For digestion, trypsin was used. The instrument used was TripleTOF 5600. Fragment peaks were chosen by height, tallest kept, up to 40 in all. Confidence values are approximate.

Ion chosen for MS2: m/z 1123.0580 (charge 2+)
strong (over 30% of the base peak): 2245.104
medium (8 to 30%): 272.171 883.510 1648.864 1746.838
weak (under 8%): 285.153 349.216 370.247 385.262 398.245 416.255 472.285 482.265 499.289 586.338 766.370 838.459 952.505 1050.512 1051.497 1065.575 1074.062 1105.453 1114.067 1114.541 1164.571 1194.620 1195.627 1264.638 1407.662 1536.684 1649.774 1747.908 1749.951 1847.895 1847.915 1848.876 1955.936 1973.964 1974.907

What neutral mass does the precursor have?
Result 2244.101 Da; calc: (m/z − 1.00728) × 2.

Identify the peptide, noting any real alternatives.
AVNITPLEDELS(ph)PSINSIPR
Posterior probability: 98%

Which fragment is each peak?
272.171 y2 | 285.153 b3 | 370.247 a4 | 385.262 y3 | 398.245 b4 | 472.285 y4 | 482.265 b5-NH3 | 499.289 b5 | 586.338 y5 | 838.459 b8 | 883.510 y8 | 952.505 y9-H3PO4 | 1050.512 y9 | 1074.062 prec-H3PO4 2+ | 1114.067 prec-H2O 2+ | 1114.541 prec-NH3 2+ | 1195.627 b11 | 1264.638 b12-H3PO4 | 1407.662 y12 | 1536.684 y13 | 1648.864 y15-H3PO4 | 1649.774 y14 | 1746.838 y15 | 1847.895 y16 | 1955.936 b18-H2O | 1973.964 b18